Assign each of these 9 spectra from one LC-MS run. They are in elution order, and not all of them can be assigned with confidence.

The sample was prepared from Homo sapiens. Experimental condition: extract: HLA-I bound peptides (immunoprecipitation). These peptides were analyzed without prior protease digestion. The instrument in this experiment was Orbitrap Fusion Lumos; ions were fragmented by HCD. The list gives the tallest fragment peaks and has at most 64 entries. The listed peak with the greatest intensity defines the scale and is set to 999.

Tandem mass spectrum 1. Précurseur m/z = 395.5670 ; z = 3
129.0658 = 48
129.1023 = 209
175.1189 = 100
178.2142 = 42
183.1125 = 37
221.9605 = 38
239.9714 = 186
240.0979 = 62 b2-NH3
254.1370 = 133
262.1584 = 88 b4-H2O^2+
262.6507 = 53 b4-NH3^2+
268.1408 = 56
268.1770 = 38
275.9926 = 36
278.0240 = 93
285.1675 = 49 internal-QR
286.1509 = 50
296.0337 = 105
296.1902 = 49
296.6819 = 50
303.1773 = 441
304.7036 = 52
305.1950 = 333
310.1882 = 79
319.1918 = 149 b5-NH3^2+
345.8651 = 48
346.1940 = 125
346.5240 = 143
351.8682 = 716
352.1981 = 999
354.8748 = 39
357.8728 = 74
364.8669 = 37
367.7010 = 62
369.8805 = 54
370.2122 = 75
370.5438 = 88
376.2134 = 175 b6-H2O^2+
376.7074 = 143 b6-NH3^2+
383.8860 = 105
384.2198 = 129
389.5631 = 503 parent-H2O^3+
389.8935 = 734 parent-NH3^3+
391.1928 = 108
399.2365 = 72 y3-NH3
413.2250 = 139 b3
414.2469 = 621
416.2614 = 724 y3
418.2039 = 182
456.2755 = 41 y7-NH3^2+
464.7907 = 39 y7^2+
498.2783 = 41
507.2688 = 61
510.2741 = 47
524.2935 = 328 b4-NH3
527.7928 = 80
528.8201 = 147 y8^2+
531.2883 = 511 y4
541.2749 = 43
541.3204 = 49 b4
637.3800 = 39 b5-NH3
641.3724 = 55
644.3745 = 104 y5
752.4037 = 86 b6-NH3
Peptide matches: {"QQRKIDQRI": 0.99}
Share of listed intensity explained: 41%
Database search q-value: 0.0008

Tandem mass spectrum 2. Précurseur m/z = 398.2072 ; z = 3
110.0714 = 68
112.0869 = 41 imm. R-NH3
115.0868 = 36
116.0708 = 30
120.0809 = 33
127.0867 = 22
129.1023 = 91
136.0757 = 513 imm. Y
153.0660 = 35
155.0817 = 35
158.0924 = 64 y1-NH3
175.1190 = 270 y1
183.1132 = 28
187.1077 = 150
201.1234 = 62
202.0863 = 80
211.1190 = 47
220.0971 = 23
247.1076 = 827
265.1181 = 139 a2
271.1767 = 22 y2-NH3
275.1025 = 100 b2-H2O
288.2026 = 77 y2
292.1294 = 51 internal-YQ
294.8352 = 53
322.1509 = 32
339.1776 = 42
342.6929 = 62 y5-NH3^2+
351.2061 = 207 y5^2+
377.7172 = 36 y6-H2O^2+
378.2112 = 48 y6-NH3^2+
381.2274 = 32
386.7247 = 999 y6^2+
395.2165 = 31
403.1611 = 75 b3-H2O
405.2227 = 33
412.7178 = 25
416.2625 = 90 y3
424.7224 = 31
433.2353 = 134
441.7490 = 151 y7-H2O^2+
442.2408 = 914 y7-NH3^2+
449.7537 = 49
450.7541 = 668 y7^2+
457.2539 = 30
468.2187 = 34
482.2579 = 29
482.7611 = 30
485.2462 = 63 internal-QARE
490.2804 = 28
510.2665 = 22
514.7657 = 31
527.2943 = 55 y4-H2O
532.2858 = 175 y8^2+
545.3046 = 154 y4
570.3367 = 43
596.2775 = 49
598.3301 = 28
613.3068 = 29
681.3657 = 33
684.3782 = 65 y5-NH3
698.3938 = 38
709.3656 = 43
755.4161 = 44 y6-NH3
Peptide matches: {"EYQAREQLR": 0.99}
Share of listed intensity explained: 67%
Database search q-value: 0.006

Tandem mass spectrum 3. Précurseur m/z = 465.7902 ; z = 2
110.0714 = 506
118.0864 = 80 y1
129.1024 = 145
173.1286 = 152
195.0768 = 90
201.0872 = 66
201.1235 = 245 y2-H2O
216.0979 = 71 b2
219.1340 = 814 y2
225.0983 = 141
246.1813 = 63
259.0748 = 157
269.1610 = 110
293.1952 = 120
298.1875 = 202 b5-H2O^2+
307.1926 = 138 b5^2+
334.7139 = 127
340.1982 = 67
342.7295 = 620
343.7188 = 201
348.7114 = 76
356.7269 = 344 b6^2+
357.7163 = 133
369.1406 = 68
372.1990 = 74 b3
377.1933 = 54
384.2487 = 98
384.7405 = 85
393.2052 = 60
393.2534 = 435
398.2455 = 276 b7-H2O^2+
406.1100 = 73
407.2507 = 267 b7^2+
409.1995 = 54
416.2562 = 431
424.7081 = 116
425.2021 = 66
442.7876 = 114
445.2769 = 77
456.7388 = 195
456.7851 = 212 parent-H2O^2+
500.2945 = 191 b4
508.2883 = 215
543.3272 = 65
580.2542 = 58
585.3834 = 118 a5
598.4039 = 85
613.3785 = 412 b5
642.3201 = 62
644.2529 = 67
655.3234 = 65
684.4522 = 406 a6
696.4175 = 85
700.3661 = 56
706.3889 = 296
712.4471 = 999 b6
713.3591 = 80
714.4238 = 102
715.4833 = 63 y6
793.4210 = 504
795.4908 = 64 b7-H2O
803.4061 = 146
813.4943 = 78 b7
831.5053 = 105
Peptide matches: {"SQRKLVTV": 0.99}
Share of listed intensity explained: 43%
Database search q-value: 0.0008

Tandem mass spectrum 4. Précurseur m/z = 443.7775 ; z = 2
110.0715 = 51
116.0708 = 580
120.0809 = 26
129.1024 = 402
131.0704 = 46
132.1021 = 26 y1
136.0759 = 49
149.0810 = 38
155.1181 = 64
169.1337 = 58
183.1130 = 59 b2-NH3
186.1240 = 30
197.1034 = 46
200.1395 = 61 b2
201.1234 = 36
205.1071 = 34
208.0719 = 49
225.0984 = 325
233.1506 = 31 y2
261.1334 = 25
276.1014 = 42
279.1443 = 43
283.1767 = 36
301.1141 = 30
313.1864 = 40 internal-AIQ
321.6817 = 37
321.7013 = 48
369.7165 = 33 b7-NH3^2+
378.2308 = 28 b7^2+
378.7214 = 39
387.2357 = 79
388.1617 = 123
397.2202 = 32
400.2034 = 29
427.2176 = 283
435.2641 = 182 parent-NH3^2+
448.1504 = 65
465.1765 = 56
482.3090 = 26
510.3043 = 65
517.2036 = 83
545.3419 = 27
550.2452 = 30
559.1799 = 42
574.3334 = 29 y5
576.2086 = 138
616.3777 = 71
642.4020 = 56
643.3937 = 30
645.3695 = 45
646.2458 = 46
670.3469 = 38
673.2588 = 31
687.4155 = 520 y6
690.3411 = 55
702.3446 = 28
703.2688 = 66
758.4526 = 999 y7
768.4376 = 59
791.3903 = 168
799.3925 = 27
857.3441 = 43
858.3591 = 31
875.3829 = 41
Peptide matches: {"KAIQRGTI": 0.50, "KAANRLTL": 0.40, "anything else": 0.10}
More than one sequence is compatible with the scan.

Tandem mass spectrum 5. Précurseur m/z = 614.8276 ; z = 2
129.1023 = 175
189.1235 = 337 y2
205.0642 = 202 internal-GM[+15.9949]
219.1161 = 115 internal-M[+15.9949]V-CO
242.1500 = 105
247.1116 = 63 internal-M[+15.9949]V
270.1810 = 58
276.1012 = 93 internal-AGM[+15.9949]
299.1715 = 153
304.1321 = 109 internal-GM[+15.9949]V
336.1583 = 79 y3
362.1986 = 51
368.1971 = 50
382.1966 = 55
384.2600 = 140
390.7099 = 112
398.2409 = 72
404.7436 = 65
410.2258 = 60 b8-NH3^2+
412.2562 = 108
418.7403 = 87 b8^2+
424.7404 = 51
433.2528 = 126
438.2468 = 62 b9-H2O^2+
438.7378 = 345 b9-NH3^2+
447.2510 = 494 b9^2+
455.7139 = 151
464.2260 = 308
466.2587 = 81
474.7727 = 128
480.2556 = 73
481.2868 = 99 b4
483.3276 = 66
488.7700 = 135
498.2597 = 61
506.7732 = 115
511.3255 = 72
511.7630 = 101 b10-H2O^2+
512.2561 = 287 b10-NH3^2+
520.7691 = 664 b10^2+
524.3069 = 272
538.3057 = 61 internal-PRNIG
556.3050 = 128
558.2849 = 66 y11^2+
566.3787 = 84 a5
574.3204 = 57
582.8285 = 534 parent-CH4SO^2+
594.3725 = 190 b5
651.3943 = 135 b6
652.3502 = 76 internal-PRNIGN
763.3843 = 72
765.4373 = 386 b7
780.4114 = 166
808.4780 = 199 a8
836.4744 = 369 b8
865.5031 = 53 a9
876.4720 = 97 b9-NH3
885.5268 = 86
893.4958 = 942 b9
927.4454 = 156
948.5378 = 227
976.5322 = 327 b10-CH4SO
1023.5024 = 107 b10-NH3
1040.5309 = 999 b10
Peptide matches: {"LPRNIGNAGM[+15.9949]VA": 0.99}
Share of listed intensity explained: 68%
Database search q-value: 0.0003

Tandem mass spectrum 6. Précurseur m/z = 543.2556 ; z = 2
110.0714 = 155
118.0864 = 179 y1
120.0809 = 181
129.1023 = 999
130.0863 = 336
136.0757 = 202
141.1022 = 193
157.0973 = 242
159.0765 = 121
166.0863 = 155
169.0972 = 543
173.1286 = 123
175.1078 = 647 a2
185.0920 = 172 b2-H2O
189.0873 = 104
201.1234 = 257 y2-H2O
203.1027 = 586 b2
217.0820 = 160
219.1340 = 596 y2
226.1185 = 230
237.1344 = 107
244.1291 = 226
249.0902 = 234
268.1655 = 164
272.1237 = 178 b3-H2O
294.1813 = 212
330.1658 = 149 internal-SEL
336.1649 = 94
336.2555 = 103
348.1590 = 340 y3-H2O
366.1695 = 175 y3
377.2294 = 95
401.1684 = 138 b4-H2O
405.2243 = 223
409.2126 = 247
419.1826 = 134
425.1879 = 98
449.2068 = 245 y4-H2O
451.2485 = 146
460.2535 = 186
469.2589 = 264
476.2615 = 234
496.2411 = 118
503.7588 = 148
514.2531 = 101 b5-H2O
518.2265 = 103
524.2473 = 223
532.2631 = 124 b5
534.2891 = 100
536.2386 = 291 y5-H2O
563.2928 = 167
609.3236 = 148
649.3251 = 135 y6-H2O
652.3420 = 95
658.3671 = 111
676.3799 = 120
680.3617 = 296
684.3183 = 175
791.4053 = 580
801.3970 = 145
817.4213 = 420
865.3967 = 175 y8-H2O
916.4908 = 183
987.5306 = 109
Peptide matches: {"TTSELSTM[+15.9949]TV": 0.99}
Share of listed intensity explained: 32%
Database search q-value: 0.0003

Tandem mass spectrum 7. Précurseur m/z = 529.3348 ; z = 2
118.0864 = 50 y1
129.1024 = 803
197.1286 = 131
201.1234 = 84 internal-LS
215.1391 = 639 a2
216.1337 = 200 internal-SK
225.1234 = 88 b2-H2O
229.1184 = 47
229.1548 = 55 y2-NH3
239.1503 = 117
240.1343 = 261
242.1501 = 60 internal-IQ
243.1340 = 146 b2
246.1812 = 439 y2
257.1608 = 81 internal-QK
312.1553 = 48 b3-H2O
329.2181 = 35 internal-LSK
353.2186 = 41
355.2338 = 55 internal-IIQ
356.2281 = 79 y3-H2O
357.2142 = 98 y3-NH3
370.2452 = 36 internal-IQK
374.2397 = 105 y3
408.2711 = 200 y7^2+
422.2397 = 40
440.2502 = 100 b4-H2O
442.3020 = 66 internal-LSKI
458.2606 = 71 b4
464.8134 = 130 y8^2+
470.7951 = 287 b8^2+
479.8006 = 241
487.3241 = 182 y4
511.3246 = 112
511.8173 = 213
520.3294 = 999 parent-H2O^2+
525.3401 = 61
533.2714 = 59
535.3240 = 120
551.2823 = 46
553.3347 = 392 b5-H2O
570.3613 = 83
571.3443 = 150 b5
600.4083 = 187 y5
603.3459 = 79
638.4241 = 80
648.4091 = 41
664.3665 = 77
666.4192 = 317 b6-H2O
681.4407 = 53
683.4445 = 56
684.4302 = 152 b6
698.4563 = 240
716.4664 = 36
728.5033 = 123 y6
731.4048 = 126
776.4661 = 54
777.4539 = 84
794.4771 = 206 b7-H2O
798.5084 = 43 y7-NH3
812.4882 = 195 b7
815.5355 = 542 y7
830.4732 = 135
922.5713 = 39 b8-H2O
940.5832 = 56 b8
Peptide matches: {"ELSKIIQKV": 0.99}
Share of listed intensity explained: 66%
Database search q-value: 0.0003

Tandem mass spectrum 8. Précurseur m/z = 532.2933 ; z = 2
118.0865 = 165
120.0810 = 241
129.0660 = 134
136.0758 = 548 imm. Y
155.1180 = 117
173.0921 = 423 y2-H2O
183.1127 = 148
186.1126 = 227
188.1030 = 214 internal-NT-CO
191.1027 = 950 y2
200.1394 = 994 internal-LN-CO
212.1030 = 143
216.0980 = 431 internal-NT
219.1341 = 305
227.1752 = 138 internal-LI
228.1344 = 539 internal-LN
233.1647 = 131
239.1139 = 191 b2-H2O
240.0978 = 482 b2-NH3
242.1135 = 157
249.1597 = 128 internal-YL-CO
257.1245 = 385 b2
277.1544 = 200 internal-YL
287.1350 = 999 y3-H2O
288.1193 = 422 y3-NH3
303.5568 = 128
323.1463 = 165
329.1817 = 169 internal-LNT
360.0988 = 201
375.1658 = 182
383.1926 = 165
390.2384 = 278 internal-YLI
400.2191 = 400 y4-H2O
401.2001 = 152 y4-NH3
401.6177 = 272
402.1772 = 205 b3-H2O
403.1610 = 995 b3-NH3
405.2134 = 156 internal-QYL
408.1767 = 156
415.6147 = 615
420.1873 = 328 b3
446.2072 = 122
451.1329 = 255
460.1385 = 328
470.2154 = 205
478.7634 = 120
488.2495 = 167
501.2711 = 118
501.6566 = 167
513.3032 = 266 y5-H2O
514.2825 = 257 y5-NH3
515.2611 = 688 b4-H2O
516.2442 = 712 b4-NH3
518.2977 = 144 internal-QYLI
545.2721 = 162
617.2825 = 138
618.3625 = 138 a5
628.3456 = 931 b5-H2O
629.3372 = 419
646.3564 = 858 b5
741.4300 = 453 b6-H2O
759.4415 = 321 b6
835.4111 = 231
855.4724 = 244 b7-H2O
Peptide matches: {"QQYLILNTA": 0.99}
Share of listed intensity explained: 71%
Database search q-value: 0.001

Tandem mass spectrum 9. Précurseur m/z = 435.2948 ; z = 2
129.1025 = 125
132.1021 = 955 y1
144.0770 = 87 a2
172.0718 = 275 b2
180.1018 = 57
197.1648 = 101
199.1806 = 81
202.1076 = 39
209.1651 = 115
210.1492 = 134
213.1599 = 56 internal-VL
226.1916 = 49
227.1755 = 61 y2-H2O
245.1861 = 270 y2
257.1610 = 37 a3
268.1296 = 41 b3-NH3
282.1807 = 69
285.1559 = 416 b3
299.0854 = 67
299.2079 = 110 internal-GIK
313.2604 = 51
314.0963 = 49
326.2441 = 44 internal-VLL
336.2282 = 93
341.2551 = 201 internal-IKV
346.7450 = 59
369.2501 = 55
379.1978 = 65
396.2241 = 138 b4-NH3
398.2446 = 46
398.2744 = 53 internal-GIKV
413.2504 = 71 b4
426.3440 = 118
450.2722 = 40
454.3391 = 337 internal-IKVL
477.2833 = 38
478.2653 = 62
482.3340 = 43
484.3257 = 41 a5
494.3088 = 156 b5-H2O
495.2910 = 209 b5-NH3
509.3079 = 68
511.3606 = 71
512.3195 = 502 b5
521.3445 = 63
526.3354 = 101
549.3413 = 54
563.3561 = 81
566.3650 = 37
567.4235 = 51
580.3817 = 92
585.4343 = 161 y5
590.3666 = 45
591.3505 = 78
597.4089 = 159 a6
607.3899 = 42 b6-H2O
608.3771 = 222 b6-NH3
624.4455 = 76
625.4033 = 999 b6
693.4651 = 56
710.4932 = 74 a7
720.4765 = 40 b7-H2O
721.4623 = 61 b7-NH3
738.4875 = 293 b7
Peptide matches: {"NGIKVLLI": 0.99}
Share of listed intensity explained: 72%
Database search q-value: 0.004